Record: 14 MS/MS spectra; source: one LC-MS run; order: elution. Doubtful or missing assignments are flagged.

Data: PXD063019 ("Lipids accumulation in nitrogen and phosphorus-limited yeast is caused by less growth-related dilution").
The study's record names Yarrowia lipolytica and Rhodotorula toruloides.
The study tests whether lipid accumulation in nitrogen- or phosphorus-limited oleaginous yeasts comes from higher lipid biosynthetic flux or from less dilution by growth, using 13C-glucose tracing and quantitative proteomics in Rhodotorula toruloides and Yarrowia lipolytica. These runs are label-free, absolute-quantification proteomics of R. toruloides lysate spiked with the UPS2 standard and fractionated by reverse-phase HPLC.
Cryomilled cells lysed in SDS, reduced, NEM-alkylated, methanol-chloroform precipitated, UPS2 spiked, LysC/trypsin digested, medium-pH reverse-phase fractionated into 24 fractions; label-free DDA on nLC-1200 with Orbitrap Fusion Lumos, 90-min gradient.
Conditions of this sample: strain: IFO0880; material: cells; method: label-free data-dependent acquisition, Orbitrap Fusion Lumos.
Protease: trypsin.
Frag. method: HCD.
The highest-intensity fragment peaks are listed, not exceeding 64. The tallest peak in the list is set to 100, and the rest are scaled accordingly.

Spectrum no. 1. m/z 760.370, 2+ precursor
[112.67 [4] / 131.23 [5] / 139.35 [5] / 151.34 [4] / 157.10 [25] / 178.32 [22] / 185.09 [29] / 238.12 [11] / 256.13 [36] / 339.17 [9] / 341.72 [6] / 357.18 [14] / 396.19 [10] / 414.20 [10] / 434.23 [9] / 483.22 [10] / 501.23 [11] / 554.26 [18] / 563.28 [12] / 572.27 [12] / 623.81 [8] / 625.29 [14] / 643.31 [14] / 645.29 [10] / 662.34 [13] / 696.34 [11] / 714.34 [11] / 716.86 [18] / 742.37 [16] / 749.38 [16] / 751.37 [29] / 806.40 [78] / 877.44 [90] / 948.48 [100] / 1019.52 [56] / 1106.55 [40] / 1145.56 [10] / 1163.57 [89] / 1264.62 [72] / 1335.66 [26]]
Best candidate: SPATGSAAAGSVEATSR
Match probability: 99%
PTMs: none | Monoisotopic mass: 1518.7274 Da | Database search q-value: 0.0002 | Protein match: BY PROTMAP: gi|647403466|emb|CDR49580.1| RHTO0S28e00892g1_1 [Rhodosporidium toruloides] (FGENESH: predicted gene_5.225, A0A0K3CAR3) | Measured neutral mass: 1518.725 Da
Peaks accounted for: a2 (157.10), b2 (185.09), b3-H2O (238.12), b3 (256.13), b4-H2O (339.17), b4 (357.18), b5-H2O (396.19), b5 (414.20), y4 (434.23), b6-H2O (483.22), b6 (501.23), b7-H2O (554.26), y5 (563.28), b7 (572.27), y14-H2O++ (623.81), b8-H2O (625.29), b8 (643.31), y6 (662.34), b9-H2O (696.34), b9 (714.34), y16++ (716.86), y7 (749.38), precursor-H2O++ (751.37), y8 (806.40), y9 (877.44), y10 (948.48), y11 (1019.52), y12 (1106.55), y13-H2O (1145.56), y13 (1163.57), y14 (1264.62), y15 (1335.66)

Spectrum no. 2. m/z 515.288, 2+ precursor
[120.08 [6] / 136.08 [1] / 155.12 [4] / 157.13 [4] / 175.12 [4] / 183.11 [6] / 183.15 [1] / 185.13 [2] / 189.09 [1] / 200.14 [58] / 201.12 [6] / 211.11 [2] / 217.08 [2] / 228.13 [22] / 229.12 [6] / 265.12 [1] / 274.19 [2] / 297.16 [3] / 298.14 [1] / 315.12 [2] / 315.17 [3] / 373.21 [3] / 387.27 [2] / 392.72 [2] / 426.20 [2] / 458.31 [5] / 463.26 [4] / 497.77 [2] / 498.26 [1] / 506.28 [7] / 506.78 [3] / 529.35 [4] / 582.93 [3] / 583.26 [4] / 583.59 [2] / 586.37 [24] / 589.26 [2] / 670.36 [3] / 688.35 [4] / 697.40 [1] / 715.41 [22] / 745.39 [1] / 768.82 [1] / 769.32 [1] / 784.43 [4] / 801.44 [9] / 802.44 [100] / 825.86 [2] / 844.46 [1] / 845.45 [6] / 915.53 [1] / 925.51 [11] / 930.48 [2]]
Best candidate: NLSEGAALVR
Match probability: 99%
PTMs: none | Monoisotopic mass: 1028.5615 Da | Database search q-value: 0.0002 | Measured neutral mass: 1028.561 Da
Peaks accounted for: int AL-CO (157.13), y1 (175.12), int LS-H2O (183.11), int AL (185.13), int SE-CO (189.09), a2 (200.14), int LS (201.12), b2-NH3 (211.11), int SE (217.08), b2 (228.13), y2 (274.19), b3-H2O (297.16), b3-NH3 (298.14), b3 (315.17), y3 (387.27), y8-H2O++ (392.72), b4-H2O (426.20), y4 (458.31), precursor-H2O++ (506.28), precursor-NH3++ (506.78), y5 (529.35), y6 (586.37), y7-H2O (697.40), y7 (715.41), y8-H2O (784.43), y8 (802.44), y9 (915.53)
Another precursor seems to contribute: VELSVEPEK [z=2] - b2 (229.12), y3 (373.21), y6 (688.35), y7 (801.44), y8 (930.48)

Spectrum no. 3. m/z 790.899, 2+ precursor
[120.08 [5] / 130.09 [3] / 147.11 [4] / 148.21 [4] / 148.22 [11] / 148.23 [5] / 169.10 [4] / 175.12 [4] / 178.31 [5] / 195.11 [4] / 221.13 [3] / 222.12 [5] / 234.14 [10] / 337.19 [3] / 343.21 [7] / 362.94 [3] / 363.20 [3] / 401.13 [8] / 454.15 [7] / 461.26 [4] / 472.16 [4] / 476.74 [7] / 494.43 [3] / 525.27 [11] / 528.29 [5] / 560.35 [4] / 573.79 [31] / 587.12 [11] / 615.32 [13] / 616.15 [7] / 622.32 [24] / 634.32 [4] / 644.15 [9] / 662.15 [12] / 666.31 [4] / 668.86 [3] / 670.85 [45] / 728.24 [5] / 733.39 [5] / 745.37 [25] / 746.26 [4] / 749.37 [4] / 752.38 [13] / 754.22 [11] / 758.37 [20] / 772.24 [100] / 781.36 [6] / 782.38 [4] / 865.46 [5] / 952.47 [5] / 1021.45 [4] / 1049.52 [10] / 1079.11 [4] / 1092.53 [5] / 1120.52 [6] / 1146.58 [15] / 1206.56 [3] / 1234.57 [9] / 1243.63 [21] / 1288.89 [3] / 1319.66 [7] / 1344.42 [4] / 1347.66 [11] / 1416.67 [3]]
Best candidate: DESLREQYVGGLSK
Match probability: 90%
PTMs: none | Monoisotopic mass: 1579.7842 Da | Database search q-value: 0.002 | Measured neutral mass: 1579.783 Da
Peaks accounted for: y1-NH3 (130.09), y1 (147.11), y2 (234.14), y5 (461.26), y6 (560.35), y12++ (668.86), y13++ (733.39), precursor-NH3++ (782.38), b8 (1021.45), a9 (1092.53), b9 (1120.52), a11 (1206.56), b11 (1234.57), a12 (1319.66), b12 (1347.66), b13-H2O (1416.67)
Another precursor seems to contribute: FTDGFM[Oxidation]LHSGQPAR [z=2] - y1 (175.12), y3 (343.21), y5 (528.29), y6 (615.32), y7 (752.38), y8 (865.46)

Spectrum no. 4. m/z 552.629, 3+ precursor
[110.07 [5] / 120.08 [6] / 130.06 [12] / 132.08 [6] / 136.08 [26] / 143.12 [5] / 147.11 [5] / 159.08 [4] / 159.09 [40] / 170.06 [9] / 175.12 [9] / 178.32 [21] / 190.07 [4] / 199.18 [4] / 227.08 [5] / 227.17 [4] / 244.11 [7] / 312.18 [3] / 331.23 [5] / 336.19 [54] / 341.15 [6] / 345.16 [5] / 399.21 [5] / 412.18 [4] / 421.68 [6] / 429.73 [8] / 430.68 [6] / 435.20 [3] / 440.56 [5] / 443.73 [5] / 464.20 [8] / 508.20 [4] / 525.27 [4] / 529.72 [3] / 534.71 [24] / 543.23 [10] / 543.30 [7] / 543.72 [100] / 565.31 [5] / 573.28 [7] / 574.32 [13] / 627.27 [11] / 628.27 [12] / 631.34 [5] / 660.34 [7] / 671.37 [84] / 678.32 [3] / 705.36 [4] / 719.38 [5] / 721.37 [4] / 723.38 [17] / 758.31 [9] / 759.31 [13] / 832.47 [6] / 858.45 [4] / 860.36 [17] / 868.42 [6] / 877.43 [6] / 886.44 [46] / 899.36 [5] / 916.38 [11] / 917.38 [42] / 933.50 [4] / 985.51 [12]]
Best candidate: QSHVLTGYVPGADALK
Match probability: 90%
PTMs: none | Monoisotopic mass: 1654.8679 Da | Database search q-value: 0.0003 | Measured neutral mass: 1654.865 Da
Peaks accounted for: imm(H) (110.07), imm(Y) (136.08), y1 (147.11), y3 (331.23), y7++ (336.19), int PGAD (341.15), int PGADA (412.18), b4-NH3 (435.20), b8++ (443.73), b5 (565.31), y6 (574.32), y7 (671.37), b7-H2O (705.36), b7 (723.38), a8 (858.45), b8-H2O (868.42), b8 (886.44), y9 (933.50), b9 (985.51)

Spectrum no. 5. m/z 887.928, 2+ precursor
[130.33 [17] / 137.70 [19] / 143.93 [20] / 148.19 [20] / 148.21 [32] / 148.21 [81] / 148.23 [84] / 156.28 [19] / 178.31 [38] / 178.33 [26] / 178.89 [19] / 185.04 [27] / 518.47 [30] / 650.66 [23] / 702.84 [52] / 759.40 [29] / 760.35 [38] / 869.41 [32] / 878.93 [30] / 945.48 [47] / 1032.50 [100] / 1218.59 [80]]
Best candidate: GVVDWWSGEGGGSPTRK
Match probability: 90%
PTMs: none | Monoisotopic mass: 1773.8434 Da | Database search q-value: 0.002 | Measured neutral mass: 1773.841 Da
Peaks accounted for: y13++ (702.84), y8 (759.40), y14++ (760.35), b8-H2O (869.41), precursor-H2O++ (878.93), y10 (945.48), y11 (1032.50), y12 (1218.59)

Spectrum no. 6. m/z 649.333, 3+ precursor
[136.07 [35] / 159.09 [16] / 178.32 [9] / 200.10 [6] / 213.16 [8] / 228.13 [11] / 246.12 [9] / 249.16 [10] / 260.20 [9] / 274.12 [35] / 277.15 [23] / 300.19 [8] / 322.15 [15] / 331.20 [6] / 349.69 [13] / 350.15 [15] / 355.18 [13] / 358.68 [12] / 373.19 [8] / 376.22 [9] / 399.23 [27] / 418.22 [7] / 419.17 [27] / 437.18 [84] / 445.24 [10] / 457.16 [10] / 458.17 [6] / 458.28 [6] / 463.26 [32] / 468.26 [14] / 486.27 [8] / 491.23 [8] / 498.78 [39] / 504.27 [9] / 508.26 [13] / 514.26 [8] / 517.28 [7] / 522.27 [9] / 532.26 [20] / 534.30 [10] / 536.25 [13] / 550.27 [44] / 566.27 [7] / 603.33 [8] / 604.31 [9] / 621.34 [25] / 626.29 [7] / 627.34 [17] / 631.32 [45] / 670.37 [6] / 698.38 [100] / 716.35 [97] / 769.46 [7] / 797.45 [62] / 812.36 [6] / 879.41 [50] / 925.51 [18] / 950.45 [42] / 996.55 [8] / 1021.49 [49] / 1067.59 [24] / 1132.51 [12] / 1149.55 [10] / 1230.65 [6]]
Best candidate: RIDELAVQAAYPDEDLK
Match probability: 99%
PTMs: none | Monoisotopic mass: 1944.9793 Da | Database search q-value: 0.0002 | Protein match: histidine kinase (FGENESH: predicted gene_2.255, A0A0K3C9L4) | Measured neutral mass: 1944.977 Da
Peaks accounted for: imm(Y) (136.07), int QA (200.10), int VQ (228.13), y2 (260.20), b6++ (349.69), y6++ (358.68), b7++ (399.23), int PDED (457.16), b8++ (463.26), a4 (486.27), b9++ (498.78), y4 (504.27), b4 (514.26), b10++ (534.30), y10-H2O++ (566.27), b5 (627.34), b6 (698.38), y6 (716.35), a7 (769.46), b7 (797.45), y7 (879.41), b8 (925.51), y8 (950.45), b9 (996.55), y9 (1021.49), b10 (1067.59), y10-NH3 (1132.51), y10 (1149.55), b11 (1230.65)

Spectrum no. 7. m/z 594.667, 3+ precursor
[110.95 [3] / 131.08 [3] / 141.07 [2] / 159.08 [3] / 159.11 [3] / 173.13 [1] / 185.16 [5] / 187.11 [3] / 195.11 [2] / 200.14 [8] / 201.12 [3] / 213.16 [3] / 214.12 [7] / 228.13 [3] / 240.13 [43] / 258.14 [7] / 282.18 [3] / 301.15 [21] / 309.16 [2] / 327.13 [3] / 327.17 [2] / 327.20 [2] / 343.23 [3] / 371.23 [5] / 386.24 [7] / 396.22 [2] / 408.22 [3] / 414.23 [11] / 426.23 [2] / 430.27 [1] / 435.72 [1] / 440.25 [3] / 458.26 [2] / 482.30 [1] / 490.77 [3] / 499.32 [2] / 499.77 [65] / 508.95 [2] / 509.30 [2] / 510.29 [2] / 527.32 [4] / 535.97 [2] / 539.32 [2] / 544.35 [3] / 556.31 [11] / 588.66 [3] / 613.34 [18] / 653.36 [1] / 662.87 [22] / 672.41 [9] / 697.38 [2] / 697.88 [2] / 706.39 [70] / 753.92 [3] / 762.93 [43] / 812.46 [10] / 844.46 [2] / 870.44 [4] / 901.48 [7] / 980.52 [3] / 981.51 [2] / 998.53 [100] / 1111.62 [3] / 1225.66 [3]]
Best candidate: GTVLSVNIPGGDGAGALRK
Match probability: 99%
PTMs: none | Monoisotopic mass: 1780.9795 Da | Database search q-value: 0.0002 | Measured neutral mass: 1780.979 Da
Peaks accounted for: a2 (131.08), b2-H2O (141.07), b2 (159.08), int SV-CO (159.11), int TV-CO (173.13), int VL-CO (185.16), int SV (187.11), y3-NH3++ (200.14), int TV (201.12), int VL (213.16), int VN (214.12), int NI (228.13), b3-H2O (240.13), b3 (258.14), int SVN (301.15), int PGGD (327.13), int VNI (327.20), a4 (343.23), b4 (371.23), int LSVN (414.23), a5 (430.27), b5-H2O (440.25), b5 (458.26), y11-H2O++ (490.77), y11++ (499.77), y16+++ (508.95), b6-H2O (539.32), y5 (544.35), y12++ (556.31), precursor-H2O+++ (588.66), y13++ (613.34), b7-H2O (653.36), y14++ (662.87), y7 (672.41), y15-H2O++ (697.38), y15-NH3++ (697.88), y15++ (706.39), y16-H2O++ (753.92), y16++ (762.93), y17++ (812.46), y9 (844.46), y10 (901.48), y11-H2O (980.52), y11-NH3 (981.51), y11 (998.53), y12 (1111.62), y13 (1225.66)

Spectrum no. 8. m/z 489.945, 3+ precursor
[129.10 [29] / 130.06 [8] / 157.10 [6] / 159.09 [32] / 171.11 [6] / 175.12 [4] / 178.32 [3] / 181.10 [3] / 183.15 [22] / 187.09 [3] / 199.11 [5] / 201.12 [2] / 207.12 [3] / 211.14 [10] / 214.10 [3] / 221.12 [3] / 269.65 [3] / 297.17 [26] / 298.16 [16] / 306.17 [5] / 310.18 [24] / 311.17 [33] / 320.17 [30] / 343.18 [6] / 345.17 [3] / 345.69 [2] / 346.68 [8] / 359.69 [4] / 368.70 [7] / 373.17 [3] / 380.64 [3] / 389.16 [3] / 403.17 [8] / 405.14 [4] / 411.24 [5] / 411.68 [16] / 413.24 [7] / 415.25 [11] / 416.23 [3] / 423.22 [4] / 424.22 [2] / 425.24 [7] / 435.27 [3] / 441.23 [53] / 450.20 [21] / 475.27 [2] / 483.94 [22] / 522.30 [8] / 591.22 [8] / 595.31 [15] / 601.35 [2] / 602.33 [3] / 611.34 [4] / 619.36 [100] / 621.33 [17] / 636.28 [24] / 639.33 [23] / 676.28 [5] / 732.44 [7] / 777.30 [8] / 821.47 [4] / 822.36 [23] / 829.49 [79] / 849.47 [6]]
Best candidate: RFHPTPLPSLFR
Match probability: 99%
PTMs: none | Monoisotopic mass: 1466.8147 Da | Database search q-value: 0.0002 | Measured neutral mass: 1466.813 Da
Peaks accounted for: int PT-CO (171.11), y1 (175.12), int PT-H2O (181.10), int PL-CO (183.15), int PT (199.11), int SL (201.12), int PL (211.14), b3++ (221.12), b4++ (269.65), y5++ (310.18), b5-H2O++ (311.17), b5++ (320.17), b6-H2O++ (359.69), b6++ (368.70), a3 (413.24), y7++ (415.25), b7-H2O++ (416.23), b3-H2O (423.22), b7++ (425.24), y3 (435.27), b3 (441.23), precursor-H2O+++ (483.94), y4 (522.30), y5-H2O (601.35), y5-NH3 (602.33), a5 (611.34), y5 (619.36), b5-H2O (621.33), b5 (639.33), y6 (732.44), a7 (821.47), y7 (829.49), b7 (849.47)

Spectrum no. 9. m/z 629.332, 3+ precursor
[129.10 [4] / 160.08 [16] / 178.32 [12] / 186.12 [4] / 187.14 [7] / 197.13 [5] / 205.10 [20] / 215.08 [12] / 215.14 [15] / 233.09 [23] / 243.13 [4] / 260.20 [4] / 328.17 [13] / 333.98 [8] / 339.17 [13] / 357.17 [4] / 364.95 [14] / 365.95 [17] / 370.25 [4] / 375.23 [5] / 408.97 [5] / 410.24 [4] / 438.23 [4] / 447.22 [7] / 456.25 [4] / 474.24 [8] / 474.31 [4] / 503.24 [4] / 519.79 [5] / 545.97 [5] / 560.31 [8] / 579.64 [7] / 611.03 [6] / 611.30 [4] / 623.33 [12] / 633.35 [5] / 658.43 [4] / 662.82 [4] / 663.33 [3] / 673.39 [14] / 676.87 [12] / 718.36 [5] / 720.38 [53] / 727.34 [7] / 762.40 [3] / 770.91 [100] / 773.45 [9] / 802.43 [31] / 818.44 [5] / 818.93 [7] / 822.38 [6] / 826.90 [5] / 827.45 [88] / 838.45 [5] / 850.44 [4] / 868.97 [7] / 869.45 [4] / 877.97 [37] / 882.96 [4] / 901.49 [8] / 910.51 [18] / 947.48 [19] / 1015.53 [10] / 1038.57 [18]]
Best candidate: MTLTSSNIQHDALVLSR
Match probability: 99%
PTMs: none | Monoisotopic mass: 1884.9727 Da | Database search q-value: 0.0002 | Measured neutral mass: 1884.974 Da
Peaks accounted for: int TL-CO (187.14), int TL-H2O (197.13), a2 (205.10), b2-H2O (215.08), int TL (215.14), b2 (233.09), b3-H2O (328.17), y3 (375.23), b4 (447.22), y4 (474.31), y9++ (519.79), precursor-H2O+++ (623.33), y11++ (633.35), y6 (658.43), y12++ (676.87), y13++ (720.38), y14-NH3++ (762.40), y14++ (770.91), y7 (773.45), y15-H2O++ (818.44), y15-NH3++ (818.93), y15++ (827.45), y16-H2O++ (868.97), y16-NH3++ (869.45), y16++ (877.97), y8 (910.51), y9 (1038.57)

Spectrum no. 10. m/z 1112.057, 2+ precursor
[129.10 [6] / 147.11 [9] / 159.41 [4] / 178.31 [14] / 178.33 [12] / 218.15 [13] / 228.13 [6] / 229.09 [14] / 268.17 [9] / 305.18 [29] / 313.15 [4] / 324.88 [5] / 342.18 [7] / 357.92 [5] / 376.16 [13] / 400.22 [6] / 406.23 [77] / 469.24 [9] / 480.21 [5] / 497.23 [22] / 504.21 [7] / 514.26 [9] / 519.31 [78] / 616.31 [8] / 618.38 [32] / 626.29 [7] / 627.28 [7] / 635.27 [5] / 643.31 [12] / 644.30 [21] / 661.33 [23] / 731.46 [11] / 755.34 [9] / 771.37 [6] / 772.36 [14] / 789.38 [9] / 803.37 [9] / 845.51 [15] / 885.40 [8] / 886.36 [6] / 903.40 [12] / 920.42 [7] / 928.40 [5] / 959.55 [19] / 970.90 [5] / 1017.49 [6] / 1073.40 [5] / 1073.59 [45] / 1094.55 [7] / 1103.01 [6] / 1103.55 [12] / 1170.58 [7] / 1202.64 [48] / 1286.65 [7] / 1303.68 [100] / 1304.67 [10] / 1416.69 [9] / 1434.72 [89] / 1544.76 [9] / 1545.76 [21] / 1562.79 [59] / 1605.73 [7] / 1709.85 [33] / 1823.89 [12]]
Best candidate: ATLNNFQMTENNNLVITSAK
Match probability: 99%
PTMs: none | Monoisotopic mass: 2222.1001 Da | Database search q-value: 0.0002 | Measured neutral mass: 2222.099 Da
Peaks accounted for: y1-H2O (129.10), y1 (147.11), y2 (218.15), int LN (228.13), int NN (229.09), b3-H2O (268.17), y3 (305.18), int LNN (342.18), int NNF (376.16), b4 (400.22), y4 (406.23), b5-NH3 (497.23), b5 (514.26), y5 (519.31), y6 (618.38), b6-H2O (643.31), b6-NH3 (644.30), b6 (661.33), y7 (731.46), b7-H2O (771.37), b7-NH3 (772.36), b7 (789.38), y8 (845.51), b8-NH3 (903.40), b8 (920.42), y9 (959.55), y18-NH3++ (1017.49), y10 (1073.59), precursor-NH3++ (1103.55), y11 (1202.64), y12-NH3 (1286.65), y12 (1303.68), y13 (1434.72), y14-H2O (1544.76), y14-NH3 (1545.76), y14 (1562.79), b14 (1605.73), y15 (1709.85), y16 (1823.89)

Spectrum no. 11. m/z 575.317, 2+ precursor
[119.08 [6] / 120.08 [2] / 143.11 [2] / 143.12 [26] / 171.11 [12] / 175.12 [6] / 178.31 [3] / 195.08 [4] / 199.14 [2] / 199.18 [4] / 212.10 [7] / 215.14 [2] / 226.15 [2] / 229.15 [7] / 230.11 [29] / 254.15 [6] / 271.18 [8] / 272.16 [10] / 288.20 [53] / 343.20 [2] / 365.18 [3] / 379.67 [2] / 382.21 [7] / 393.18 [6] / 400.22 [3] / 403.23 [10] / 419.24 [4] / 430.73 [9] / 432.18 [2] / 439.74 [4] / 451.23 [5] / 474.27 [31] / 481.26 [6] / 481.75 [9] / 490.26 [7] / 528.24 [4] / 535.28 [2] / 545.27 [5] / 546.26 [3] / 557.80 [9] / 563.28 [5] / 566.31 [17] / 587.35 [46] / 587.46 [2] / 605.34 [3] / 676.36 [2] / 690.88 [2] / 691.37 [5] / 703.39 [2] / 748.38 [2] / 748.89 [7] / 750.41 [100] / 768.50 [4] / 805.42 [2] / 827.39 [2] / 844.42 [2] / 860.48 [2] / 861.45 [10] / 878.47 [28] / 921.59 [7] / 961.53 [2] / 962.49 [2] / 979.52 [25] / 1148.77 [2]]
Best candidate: GLTQYIADLR
Match probability: 99%
PTMs: none | Monoisotopic mass: 1148.6190 Da | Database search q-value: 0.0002 | Measured neutral mass: 1148.619 Da
Peaks accounted for: a2 (143.12), b2 (171.11), y1 (175.12), int TQ-H2O (212.10), int LT (215.14), int TQ (230.11), b3-H2O (254.15), y2-NH3 (271.18), b3 (272.16), y2 (288.20), int LTQ (343.20), b4-H2O (382.21), int TQY (393.18), b4 (400.22), y3 (403.23), y7-H2O++ (430.73), y7++ (439.74), y4 (474.27), y8-H2O++ (481.26), y8-NH3++ (481.75), y8++ (490.26), a5 (535.28), b5-H2O (545.27), b5-NH3 (546.26), b5 (563.28), precursor-H2O++ (566.31), y5 (587.35), b6 (676.36), y6 (750.41), b8-H2O (844.42), y7-NH3 (861.45), y7 (878.47), y8-NH3 (962.49), y8 (979.52)

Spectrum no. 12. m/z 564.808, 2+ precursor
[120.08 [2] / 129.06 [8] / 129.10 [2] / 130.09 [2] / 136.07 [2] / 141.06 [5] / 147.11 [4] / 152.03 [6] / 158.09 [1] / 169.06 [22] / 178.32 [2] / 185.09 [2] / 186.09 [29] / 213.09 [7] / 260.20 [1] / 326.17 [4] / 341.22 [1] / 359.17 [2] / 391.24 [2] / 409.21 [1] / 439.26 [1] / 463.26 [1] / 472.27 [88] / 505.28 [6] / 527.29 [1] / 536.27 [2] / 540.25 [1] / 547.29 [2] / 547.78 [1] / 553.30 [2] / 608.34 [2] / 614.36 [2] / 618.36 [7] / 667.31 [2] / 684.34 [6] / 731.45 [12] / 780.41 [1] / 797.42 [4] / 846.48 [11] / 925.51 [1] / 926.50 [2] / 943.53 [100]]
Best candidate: GQPDLLNMIK
Match probability: 99%
PTMs: none | Monoisotopic mass: 1127.6009 Da | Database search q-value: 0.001 | Measured neutral mass: 1127.601 Da
Peaks accounted for: y1-H2O (129.10), y1-NH3 (130.09), y1 (147.11), a2 (158.09), b2-NH3 (169.06), int PD-CO (185.09), b2 (186.09), int PD (213.09), y2 (260.20), int PDL (326.17), int LLN (341.22), int LNM (359.17), y3 (391.24), y8-H2O++ (463.26), y8++ (472.27), y4 (505.28), y9-H2O++ (527.29), int PDLLN (553.30), y5 (618.36), int PDLLNM (684.34), y6 (731.45), y7 (846.48), y8-H2O (925.51), y8-NH3 (926.50), y8 (943.53)

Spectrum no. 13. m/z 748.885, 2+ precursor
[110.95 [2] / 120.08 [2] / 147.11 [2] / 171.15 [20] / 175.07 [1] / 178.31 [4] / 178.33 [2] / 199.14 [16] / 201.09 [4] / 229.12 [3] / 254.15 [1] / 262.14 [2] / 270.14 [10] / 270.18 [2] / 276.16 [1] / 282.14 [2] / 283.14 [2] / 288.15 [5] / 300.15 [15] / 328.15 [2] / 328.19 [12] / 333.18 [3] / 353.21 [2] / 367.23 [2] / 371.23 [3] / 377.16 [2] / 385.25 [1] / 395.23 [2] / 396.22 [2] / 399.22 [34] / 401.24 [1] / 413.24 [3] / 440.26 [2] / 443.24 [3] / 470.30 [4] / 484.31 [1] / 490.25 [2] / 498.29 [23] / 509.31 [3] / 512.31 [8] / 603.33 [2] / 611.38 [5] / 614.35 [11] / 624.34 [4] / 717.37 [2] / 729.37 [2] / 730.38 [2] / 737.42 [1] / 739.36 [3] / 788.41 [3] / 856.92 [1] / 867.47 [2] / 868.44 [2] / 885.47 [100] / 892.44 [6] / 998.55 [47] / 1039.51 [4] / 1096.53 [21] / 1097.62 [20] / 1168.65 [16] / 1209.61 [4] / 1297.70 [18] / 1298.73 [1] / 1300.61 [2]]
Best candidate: SSLLGFYDPAIGEK
Match probability: 99%
PTMs: none | Monoisotopic mass: 1495.7559 Da | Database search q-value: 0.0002 | Measured neutral mass: 1495.755 Da
Peaks accounted for: imm(F) (120.08), y1 (147.11), b2 (175.07), b3-H2O (270.14), y2 (276.16), b3 (288.15), y3 (333.18), b4 (401.24), b5-H2O (440.26), y6 (614.35), y7 (729.37), y8 (892.44), y9 (1039.51), y10 (1096.53), y11 (1209.61)
Another precursor seems to contribute: VVEAVIPANLLDDK [z=2] - b2 (199.14), y2 (262.14), b3 (328.19), y3 (377.16), b4 (399.22), y4 (490.25), b5 (498.29), y5 (603.33), b6 (611.38), y7 (788.41), y8 (885.47), y9 (998.55), y10 (1097.62), y11 (1168.65), y12 (1297.70)

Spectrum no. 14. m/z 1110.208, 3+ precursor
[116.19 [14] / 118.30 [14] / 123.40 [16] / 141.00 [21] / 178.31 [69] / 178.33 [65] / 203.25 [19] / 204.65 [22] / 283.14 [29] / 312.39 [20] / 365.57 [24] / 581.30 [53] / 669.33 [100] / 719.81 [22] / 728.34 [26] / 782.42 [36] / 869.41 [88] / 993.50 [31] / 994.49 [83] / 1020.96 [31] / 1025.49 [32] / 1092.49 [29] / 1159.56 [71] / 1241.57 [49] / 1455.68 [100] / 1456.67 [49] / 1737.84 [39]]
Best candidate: GSVQYLSLYPGDPLTPGQPSYNPDLPNAPDR
Match probability: 60%
Competing matches: other (40%)
Measured neutral mass: 3327.602 Da
Peaks accounted for: int PGQ (283.14), int PGDPLT (581.30), y6 (669.33), y13++ (728.34), y7 (782.42), y16++ (869.41), b9-H2O (993.50), y9 (994.49), y22++ (1159.56), y13 (1455.68), y16 (1737.84)